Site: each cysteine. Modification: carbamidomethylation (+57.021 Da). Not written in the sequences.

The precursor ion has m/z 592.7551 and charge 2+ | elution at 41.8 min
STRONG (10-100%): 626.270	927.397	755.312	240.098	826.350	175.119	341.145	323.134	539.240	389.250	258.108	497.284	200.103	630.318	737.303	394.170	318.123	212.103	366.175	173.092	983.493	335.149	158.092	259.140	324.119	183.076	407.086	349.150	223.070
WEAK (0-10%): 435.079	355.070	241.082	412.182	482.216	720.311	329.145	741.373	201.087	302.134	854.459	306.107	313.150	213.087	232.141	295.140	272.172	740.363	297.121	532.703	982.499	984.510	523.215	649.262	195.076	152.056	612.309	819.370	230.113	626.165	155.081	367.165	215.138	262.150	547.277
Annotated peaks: 175.119 is y1 +R | 335.149 is y2 +C | 482.216 is y3 +F | 539.240 is y4 +G | 626.270 is y5 +S | 755.312 is y6 +E | 826.350 is y7 +A | 927.397 is y8 +T | 258.108 is b2 +EQ | 158.092 is y1-NH3 | 318.123 is y2-NH3 | 737.303 is y6-H2O | 240.098 is b2-H2O | 241.082 is b2-NH3 | 341.145 is b3-H2O | 412.182 is b4-H2O | 230.113 is a2 | 155.081 is int(TA-H2O) | 173.092 is int(TA) | 183.076 is int(AE-H2O) | 201.087 is int(AE) | 302.134 is int(TAE)
Peptide call: EQTAESGFCR - very high
Molecular formula: C47H73N15O19S | Calculated mass: 1183.4928 Da | Protein: Non-ribosomal peptide synthase (SPO0849, Q5LV53) | Precursor neutral mass: 1183.496 Da | Residues the ladder does not order: E1-Q2
Probable co-eluting peptide: AQELQDGPAPR/2 at m/z 591.30, with 200.103 is b2 | 272.172 is y2 | 329.145 is b3 | 497.284 is y5 | 612.309 is y6 | 740.363 is y7 | 982.499 is y9

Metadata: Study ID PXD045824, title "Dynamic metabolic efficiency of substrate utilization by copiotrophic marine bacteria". Organisms in this study: Alteromonas macleodii and Ruegeria pomeroyi DSS-3. Experimental condition: strain: DSS-3; material: cells; medium: acetate. Protein digestion was performed with trypsin. Acquired on Orbitrap Fusion.